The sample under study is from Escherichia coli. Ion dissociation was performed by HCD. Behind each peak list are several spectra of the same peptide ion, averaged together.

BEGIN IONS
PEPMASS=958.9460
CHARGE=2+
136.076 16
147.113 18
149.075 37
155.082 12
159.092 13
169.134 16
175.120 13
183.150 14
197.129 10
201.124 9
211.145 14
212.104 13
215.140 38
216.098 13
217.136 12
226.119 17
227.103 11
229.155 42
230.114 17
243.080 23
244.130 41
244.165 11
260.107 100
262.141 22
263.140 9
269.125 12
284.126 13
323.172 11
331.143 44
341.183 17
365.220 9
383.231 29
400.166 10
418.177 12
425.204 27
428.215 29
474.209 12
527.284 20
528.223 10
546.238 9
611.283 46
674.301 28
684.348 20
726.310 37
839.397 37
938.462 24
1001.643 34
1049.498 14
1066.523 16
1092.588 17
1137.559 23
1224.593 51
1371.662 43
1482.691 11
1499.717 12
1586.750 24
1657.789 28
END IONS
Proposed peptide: MQASQFSAQVLDWYDK
Probability correct: 99%
PTMs: none
Elemental formula: C86H125N21O27S
Theoretical neutral mass: 1915.8774 Da
Matched intensity: 58%
Backbone bonds with an ion: 14 of 15
Source protein: Adenine DNA glycosylase (mutY, P17802)
Residues: 1-16
Residues the ladder does not order: M1-Q2
Matched peaks:
m/z 147.113: y1
m/z 262.141: y2
m/z 425.204: y3
m/z 611.283: y4
m/z 726.310: y5
m/z 839.397: y6
m/z 938.462: y7
m/z 1066.523: y8
m/z 1137.559: y9
m/z 1224.593: y10
m/z 1371.662: y11
m/z 1499.717: y12
m/z 1586.750: y13
m/z 1657.789: y14
m/z 260.107: b2
m/z 331.143: b3
m/z 418.177: b4
m/z 546.238: b5
m/z 244.130: y2-H2O
m/z 1049.498: y8-NH3
m/z 1482.691: y12-NH3
m/z 243.080: b2-NH3
m/z 400.166: b4-H2O
m/z 528.223: b5-H2O
m/z 216.098: int SQ
m/z 136.076: Imm-Y
m/z 159.092: Imm-W
m/z 263.140: y2 isotope